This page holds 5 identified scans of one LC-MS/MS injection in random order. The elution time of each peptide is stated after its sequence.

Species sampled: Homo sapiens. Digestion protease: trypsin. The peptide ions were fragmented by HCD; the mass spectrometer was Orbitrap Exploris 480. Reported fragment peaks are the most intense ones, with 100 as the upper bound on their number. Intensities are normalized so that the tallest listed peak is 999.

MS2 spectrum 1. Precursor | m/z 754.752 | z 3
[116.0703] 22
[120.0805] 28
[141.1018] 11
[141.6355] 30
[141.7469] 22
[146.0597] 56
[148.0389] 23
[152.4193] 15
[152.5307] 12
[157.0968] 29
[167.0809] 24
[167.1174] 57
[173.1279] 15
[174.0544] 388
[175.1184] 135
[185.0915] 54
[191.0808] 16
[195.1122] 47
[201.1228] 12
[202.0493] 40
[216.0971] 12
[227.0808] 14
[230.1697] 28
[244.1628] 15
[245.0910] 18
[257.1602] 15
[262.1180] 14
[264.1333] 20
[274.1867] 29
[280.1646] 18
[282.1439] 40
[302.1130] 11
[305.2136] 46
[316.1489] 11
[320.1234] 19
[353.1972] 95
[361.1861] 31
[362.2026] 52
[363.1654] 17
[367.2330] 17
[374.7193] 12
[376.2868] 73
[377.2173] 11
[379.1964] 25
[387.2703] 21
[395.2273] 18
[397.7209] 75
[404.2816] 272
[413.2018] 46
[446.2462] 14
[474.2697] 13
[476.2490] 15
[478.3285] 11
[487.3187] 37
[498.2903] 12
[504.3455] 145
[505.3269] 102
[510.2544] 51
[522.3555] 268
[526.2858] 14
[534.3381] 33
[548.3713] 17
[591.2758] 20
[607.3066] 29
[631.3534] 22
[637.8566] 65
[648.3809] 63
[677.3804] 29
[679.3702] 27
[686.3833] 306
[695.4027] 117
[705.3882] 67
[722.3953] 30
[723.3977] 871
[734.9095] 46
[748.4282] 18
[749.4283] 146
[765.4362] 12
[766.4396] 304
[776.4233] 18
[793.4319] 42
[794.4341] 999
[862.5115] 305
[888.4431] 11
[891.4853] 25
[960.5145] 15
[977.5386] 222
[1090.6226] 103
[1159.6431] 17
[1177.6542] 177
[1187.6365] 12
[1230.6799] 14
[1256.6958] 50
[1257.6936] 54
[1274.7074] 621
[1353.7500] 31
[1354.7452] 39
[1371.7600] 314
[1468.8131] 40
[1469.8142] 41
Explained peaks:
m/z 175.1184: y1
m/z 274.1867: y2
m/z 387.2703: y3
m/z 534.3381: y4
m/z 648.3809: y5
m/z 749.4283: y6
m/z 862.5115: y7
m/z 977.5386: y8
m/z 1090.6226: y9
m/z 1177.6542: y10
m/z 1274.7074: y11
m/z 637.8566: y11++
m/z 1371.7600: y12
m/z 686.3833: y12++
m/z 1468.8131: y13
m/z 734.9095: y13++
m/z 404.2816: b1
m/z 505.3269: b2
m/z 723.3977: b3
m/z 794.4341: b4
m/z 891.4853: b5
m/z 257.1602: y2-NH3
m/z 631.3534: y5-NH3
m/z 960.5145: y8-NH3
m/z 1159.6431: y10-H2O
m/z 1256.6958: y11-H2O
m/z 1353.7500: y12-H2O
m/z 677.3804: y12-H2O++
m/z 487.3187: b2-H2O
m/z 705.3882: b3-H2O
m/z 776.4233: b4-H2O
m/z 376.2868: a1
m/z 695.4027: a3
m/z 766.4396: a4
m/z 157.0968: int PS-CO
m/z 167.0809: int PS-H2O
m/z 167.1174: int PP-CO
m/z 173.1279: int SI-CO
m/z 185.0915: int PS
m/z 195.1122: int PP
m/z 201.1228: int SI
m/z 216.0971: int TN
m/z 262.1180: int NF
m/z 264.1333: int PPS-H2O
m/z 282.1439: int PPS
m/z 302.1130: int TW(diox)-H2O
m/z 316.1489: int SID
m/z 320.1234: int TW(diox)
m/z 363.1654: int TNF
m/z 379.1964: int PPPS
m/z 395.2273: int PPSI
m/z 413.2018: int PSID
m/z 474.2697: int NFLV
m/z 476.2490: int LTNF
m/z 510.2544: int PPSID
m/z 526.2858: int PSIDL
m/z 607.3066: int PPPSID
m/z 120.0805: immonium F
m/z 305.2136: tag ion
m/z 1257.6936: y11-H2O iso1
m/z 1354.7452: y12-H2O iso1
m/z 1469.8142: y13 iso1
Top hit: (tmtpro)-VTW(diox)APPPSIDLTNFLVR [90%]
Recorded at 105.0 min

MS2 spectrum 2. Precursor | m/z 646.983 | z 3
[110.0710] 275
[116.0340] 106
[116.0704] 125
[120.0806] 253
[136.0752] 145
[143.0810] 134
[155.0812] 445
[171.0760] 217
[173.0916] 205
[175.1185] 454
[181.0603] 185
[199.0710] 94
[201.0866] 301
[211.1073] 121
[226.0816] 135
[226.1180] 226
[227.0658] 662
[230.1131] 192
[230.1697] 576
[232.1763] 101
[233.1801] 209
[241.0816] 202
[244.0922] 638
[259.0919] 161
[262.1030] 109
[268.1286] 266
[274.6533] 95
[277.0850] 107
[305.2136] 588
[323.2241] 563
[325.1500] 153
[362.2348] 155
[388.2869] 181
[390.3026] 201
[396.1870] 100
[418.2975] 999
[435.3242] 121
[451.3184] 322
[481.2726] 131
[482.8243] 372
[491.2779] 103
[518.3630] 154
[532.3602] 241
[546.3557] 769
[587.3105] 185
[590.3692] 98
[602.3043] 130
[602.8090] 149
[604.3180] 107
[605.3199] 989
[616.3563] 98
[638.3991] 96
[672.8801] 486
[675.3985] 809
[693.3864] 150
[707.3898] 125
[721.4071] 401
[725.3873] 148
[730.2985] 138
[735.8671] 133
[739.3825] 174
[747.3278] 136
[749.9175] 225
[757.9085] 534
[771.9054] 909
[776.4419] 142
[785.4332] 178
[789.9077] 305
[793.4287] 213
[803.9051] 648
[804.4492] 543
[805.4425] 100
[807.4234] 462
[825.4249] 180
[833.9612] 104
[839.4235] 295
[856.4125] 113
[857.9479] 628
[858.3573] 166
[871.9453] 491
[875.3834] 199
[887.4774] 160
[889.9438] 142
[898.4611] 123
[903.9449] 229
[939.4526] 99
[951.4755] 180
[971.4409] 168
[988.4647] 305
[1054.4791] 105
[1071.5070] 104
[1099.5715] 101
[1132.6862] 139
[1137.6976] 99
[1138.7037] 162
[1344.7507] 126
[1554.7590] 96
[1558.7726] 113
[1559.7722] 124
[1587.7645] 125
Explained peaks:
m/z 262.1030: y2
m/z 747.3278: y6
m/z 875.3834: y7
m/z 988.4647: y8
m/z 418.2975: b1
m/z 546.3557: b2
m/z 675.3985: b3
m/z 951.4755: b5
m/z 739.3825: b9++
m/z 803.9051: b10++
m/z 839.4235: b11++
m/z 903.9449: b12++
m/z 116.0340: y1-NH3
m/z 244.0922: y2-H2O
m/z 730.2985: y6-NH3
m/z 858.3573: y7-NH3
m/z 971.4409: y8-NH3
m/z 1071.5070: y9-CH4SO
m/z 887.4774: b5-CH4SO
m/z 390.3026: a1
m/z 518.3630: a2
m/z 305.2136: tag ion
Top hit: (tmtpro)-LQEEM(ox)LQREEAEN [99%]
Recorded at 50.2 min

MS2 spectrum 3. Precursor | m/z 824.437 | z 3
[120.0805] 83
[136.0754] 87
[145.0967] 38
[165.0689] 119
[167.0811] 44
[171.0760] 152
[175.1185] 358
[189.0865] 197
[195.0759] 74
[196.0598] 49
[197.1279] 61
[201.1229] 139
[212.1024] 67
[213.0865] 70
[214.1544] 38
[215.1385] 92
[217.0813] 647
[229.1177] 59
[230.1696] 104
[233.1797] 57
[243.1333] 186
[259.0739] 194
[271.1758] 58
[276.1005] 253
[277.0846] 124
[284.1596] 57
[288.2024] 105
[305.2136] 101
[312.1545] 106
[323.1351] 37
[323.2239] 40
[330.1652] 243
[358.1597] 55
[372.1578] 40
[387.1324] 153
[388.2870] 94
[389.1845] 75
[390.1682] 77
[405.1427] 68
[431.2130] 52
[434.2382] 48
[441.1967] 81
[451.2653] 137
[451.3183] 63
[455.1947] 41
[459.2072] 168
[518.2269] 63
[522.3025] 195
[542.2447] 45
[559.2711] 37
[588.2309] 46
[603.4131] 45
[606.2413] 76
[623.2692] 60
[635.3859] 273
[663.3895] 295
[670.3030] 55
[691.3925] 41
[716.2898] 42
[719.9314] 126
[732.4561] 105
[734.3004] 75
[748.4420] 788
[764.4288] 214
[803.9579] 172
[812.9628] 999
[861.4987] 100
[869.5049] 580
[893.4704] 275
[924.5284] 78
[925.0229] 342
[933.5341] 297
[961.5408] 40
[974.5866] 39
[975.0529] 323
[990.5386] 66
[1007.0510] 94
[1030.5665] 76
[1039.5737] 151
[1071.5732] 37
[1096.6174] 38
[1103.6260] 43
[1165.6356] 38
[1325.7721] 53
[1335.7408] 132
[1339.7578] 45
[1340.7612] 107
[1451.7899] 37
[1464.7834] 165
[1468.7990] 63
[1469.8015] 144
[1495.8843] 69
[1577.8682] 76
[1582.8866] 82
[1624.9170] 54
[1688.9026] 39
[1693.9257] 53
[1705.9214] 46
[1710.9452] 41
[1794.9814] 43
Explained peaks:
m/z 175.1185: y1
m/z 288.2024: y2
m/z 451.2653: y3
m/z 522.3025: y4
m/z 635.3859: y5
m/z 764.4288: y6
m/z 893.4704: y7
m/z 1325.7721: y8
m/z 663.3895: y8++
m/z 719.9314: y9++
m/z 1495.8843: y10
m/z 748.4420: y10++
m/z 1624.9170: y11
m/z 812.9628: y11++
m/z 869.5049: y12++
m/z 933.5341: y13++
m/z 1007.0510: y14++
m/z 1071.5732: y15++
m/z 217.0813: b2
m/z 330.1652: b3
m/z 459.2072: b4
m/z 606.2413: b5
m/z 734.3004: b6
m/z 271.1758: y2-NH3
m/z 434.2382: y3-NH3
m/z 803.9579: y11-H2O++
m/z 924.5284: y13-H2O++
m/z 925.0229: y13-NH3++
m/z 975.0529: y14-CH4SO++
m/z 1039.5737: y15-CH4SO++
m/z 312.1545: b3-H2O
m/z 441.1967: b4-H2O
m/z 542.2447: b5-CH4SO
m/z 588.2309: b5-H2O
m/z 670.3030: b6-CH4SO
m/z 716.2898: b6-H2O
m/z 189.0865: a2
m/z 431.2130: a4
m/z 201.1229: int DL-CO
m/z 215.1385: int LE-CO
m/z 229.1177: int DL
m/z 243.1333: int LE
m/z 259.0739: int EM(ox)-H2O
m/z 276.1005: int M(ox)Q
m/z 277.0846: int EM(ox)
m/z 358.1597: int DLE
m/z 372.1578: int LEM(ox)-H2O
m/z 387.1324: int EM(ox)Q-H2O
m/z 389.1845: int M(ox)QI
m/z 390.1682: int LEM(ox)
m/z 405.1427: int EM(ox)Q
m/z 518.2269: int LEM(ox)Q
m/z 603.4131: int GLK(tmtpro)
m/z 691.3925: int K(tmtpro)EE
m/z 732.4561: int EGLK(tmtpro)
m/z 136.0754: immonium Y
m/z 305.2136: tag ion
Top hit: TDLEM(ox)QIEGLK(tmtpro)EELAYLR [99%]
Recorded at 104.4 min

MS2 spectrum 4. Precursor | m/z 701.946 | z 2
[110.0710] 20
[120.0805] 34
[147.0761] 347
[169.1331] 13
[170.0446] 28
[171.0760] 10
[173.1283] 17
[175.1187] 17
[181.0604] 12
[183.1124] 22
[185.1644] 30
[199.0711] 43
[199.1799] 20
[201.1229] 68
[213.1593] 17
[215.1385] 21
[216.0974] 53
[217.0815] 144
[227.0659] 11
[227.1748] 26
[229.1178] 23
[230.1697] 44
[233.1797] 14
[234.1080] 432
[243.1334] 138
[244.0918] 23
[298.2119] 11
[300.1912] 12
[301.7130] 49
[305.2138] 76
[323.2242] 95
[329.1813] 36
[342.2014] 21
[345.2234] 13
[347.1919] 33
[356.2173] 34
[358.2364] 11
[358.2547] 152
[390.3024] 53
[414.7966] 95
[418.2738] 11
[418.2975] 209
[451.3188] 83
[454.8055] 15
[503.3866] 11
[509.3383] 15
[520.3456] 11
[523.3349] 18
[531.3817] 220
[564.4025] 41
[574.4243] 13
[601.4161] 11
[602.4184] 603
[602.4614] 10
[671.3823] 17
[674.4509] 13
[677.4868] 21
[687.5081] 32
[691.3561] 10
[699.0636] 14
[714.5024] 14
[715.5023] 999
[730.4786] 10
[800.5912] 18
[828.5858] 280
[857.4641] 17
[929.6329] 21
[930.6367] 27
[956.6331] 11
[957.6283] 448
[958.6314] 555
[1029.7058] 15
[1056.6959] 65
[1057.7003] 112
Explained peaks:
m/z 147.0761: y1
m/z 234.1080: y2
m/z 347.1919: y3
m/z 418.2975: b1
m/z 531.3817: b2
m/z 602.4184: b3
m/z 715.5023: b4
m/z 828.5858: b5
m/z 957.6283: b6
m/z 1056.6959: b7
m/z 216.0974: y2-H2O
m/z 217.0815: y2-NH3
m/z 329.1813: y3-H2O
m/z 390.3024: a1
m/z 503.3866: a2
m/z 574.4243: a3
m/z 687.5081: a4
m/z 800.5912: a5
m/z 929.6329: a6
m/z 173.1283: int LS-CO
m/z 183.1124: int LS-H2O
m/z 185.1644: int VL-CO
m/z 199.1799: int LL-CO
m/z 201.1229: int LS
m/z 213.1593: int VL
m/z 215.1385: int LE-CO
m/z 227.1748: int LL
m/z 229.1178: int EV
m/z 243.1334: int LE
m/z 298.2119: int IAL
m/z 300.1912: int VLS
m/z 342.2014: int LEV
m/z 356.2173: int LLE
m/z 305.2138: tag ion
Top hit: (tmtpro)-LIALLEVLSQ [99%]
Recorded at 109.4 min

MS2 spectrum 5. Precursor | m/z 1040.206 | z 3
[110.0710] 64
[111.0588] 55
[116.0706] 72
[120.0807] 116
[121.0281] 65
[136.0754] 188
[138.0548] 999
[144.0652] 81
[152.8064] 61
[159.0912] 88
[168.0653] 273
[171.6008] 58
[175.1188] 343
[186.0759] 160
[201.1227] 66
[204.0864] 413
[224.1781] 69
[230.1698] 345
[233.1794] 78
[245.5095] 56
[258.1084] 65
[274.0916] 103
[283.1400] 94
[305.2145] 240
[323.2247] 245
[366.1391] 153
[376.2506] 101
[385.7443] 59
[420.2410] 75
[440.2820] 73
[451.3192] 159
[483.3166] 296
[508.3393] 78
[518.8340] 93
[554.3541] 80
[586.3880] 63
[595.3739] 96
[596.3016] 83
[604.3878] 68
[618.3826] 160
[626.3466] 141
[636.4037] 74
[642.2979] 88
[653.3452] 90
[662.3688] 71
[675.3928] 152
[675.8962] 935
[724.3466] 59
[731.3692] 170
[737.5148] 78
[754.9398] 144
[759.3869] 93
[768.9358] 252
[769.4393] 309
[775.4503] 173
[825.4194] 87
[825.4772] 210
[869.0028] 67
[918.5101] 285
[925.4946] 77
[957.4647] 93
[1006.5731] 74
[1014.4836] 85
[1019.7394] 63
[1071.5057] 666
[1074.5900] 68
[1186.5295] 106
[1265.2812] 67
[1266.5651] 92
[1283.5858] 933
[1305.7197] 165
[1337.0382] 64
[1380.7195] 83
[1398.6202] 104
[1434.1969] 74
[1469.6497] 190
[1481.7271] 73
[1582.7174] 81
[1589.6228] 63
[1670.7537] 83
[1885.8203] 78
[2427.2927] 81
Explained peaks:
m/z 175.1188: y1
m/z 731.3692: y6
m/z 957.4647: y8
m/z 1014.4836: y9
m/z 1071.5057: y10
m/z 1186.5295: y11
m/z 1283.5858: y12
m/z 642.2979: y12++
m/z 1398.6202: y13
m/z 1469.6497: y14
m/z 737.5148: b1
m/z 483.3166: b3++
m/z 518.8340: b4++
m/z 554.3541: b5++
m/z 618.3826: b6++
m/z 675.8962: b7++
m/z 768.9358: b8++
m/z 825.4772: b9++
m/z 918.5101: b11++
m/z 1266.5651: y12-NH3
m/z 258.1084: int EQ
m/z 159.0912: immonium W
m/z 305.2145: tag ion
m/z 769.4393: b8++ iso1
Top hit: (tmtpro)-K(tmtpro)IDAAQN(deam)WLADPN(deam)GGPEGEEQIR [90%]
Recorded at 83.5 min